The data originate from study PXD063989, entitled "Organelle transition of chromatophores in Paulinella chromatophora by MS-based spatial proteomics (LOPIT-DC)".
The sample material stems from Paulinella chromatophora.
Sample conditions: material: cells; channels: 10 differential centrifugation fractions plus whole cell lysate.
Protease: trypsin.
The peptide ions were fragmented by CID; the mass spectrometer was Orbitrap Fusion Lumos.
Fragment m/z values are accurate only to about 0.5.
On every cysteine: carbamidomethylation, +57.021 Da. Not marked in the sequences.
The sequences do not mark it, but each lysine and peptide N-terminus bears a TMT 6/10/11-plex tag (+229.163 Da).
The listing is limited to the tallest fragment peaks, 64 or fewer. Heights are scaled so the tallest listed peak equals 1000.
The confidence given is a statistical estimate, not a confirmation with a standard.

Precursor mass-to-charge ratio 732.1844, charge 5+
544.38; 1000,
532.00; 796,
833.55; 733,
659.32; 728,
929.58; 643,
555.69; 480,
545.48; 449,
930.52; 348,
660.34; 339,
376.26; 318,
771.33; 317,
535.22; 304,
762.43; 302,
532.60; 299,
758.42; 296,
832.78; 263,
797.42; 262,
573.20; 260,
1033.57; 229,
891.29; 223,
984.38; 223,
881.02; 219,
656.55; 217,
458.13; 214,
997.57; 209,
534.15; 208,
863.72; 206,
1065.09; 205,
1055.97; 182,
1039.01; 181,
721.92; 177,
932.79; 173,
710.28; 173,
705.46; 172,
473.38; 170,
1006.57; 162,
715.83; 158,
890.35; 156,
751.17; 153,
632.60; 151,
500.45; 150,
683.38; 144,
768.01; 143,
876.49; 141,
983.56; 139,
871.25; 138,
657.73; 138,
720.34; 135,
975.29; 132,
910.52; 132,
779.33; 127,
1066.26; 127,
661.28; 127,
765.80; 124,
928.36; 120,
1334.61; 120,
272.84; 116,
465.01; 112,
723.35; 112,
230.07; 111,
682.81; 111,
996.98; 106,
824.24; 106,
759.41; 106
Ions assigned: 544.38 = y3 | 659.32 = y4 | 545.48 = y3 13C | 660.34 = y4 13C | 376.26 = y1 | 758.42 = y5 | 797.42 = b10^2 | 1065.09 = b15^2 | 1055.97 = b15-H2O^2 | 473.38 = b4^2 | 890.35 = b12^2 | 500.45 = y8^2 | 683.38 = b2-H2O | 983.56 = b14^2 | 928.36 = y7 | 272.84 = y3^2 | 996.98 = y17^2 | 759.41 = y5 13C
Interpretation: NKPFNEGYNAAN(deam)GEYVDMLAAGIVDPAK
Posterior probability: 0.35
Competing matches: NKPFN(deam)EGYNAANGEYVDMLAAGIVDPAK (prob. 0.30); N(deam)KPFNEGYNAANGEYVDMLAAGIVDPAK (prob. 0.20); NKPFNEGYN(deam)AANGEYVDMLAAGIVDPAK (prob. 0.05)
Protein: Chaperonin GroEL (groEL, B1X3Z7) | Residues: 471-498 | Observed mass: 3655.886 Da